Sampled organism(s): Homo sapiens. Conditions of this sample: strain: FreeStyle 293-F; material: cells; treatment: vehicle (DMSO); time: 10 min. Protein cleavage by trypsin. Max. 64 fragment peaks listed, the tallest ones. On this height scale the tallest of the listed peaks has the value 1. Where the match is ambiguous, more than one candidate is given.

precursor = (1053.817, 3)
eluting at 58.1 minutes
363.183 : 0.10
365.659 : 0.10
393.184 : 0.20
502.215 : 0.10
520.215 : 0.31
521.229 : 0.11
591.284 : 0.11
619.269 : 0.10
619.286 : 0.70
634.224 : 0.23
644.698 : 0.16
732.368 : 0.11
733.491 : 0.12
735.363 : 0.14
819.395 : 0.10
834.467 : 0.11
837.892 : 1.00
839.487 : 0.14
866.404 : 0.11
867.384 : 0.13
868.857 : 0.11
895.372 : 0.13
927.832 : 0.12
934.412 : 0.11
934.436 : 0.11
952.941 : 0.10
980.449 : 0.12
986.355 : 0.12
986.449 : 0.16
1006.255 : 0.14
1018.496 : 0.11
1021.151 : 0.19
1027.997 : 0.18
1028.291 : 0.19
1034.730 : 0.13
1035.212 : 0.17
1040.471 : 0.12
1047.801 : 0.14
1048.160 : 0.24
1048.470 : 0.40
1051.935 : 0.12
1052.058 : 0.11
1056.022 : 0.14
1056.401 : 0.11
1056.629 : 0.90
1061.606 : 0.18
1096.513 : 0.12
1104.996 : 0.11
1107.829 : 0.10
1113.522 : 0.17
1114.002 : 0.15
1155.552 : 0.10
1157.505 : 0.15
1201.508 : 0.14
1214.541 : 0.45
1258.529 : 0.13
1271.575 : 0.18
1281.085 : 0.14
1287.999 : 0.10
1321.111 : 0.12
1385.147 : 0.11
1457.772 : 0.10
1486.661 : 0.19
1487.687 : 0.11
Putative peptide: (+57.02)-FWEVISDEHGIDPTGTYHGDSDLQLDR - 35%
Matched peaks: [(363.183, "a2"), (502.215, "b3-H2O"), (520.215, "b3"), (619.286, "b4"), (732.368, "b5"), (819.395, "b6"), (837.892, "y15++"), (934.436, "b7"), (980.449, "y18++"), (1018.496, "y9"), (1040.471, "y19-NH3++"), (1047.801, "prec-H2O+++"), (1104.996, "y20-NH3++"), (1113.522, "y20++"), (1155.552, "y10"), (1157.505, "b20++"), (1214.541, "y22++"), (1258.529, "b22++"), (1385.147, "y25++")]